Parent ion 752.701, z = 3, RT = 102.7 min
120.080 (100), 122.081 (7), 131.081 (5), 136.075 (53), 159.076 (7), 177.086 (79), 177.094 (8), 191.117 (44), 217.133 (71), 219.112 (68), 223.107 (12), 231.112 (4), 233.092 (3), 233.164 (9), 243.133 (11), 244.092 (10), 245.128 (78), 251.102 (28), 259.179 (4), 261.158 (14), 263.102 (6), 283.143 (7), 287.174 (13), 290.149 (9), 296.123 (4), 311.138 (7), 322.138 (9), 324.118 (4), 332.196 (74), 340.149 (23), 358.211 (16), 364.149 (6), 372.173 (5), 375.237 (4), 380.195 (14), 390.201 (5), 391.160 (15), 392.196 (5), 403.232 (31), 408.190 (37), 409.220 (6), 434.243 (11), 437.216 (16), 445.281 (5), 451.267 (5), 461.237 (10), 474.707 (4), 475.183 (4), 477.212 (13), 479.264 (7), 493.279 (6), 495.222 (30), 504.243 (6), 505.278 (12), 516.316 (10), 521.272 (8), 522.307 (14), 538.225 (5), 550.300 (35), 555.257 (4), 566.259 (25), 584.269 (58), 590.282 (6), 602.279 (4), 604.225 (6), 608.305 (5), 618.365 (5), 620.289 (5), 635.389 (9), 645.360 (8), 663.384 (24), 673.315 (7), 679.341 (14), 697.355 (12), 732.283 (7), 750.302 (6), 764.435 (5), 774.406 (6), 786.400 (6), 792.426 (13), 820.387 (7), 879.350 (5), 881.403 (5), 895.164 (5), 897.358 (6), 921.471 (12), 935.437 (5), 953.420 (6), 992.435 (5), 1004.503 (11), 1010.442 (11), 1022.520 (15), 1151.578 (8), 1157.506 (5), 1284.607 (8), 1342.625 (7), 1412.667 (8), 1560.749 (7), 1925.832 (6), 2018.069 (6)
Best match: AFIAFLEETFDQFLPFYSA
Probability correct: 0.99
Calculated mass: 2255.0827 Da; Share of listed intensity explained: 79%; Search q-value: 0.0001; Protein: UPF0637 protein SAV1106 (SAV1106, Q931T8); Protein positions: 186-204; Precursor neutral mass: 2255.081 Da; Stretches of unproven order: A1-F2, F10-D11, P15-F16, S18-A19
Explained peaks:
120.080  Imm-F
177.086  y2
245.128  PF internal
332.196  b3
217.133  PF-CO internal
219.112  b2
584.269  y5
136.075  Imm-Y
191.117  a2
408.190  PFY internal
550.300  b5
403.232  b4
495.222  PFYS internal
251.102  YS internal
566.259  y5-H2O
663.384  b6
340.149  y3
358.211  FLP internal
1022.520  b9
391.160  FDQ internal
679.341  y6-H2O
522.307  a5
261.158  FI internal
792.426  b7
921.471  b8
505.278  FLPF internal
697.355  y6
223.107  YS-CO internal
243.133  LE internal
1004.503  b9-H2O
461.237  AFLE internal
244.092  DQ internal
322.138  y3-H2O
635.389  a6
233.164  FI-CO internal
1284.607  b11
521.272  LPFY internal
1151.578  b10-H2O
1412.667  b12
479.264  FIAF internal
159.076  y2-H2O
283.143  FY-CO internal
311.138  FY internal
263.102  FD internal
364.149  TFD internal
504.243  DQFL internal
372.173  LEE internal
390.201  FLE internal
764.435  a7
538.225  FDQF internal
445.281  IAFL internal
375.237  a4
233.092  YS-H2O internal

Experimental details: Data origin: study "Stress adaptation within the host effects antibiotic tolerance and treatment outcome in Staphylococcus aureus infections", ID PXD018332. The biological material was derived from Staphylococcus aureus. Conditions of this sample: extract: insoluble protein fraction, trypsin digest. The protease used was trypsin. The data come from Q Exactive.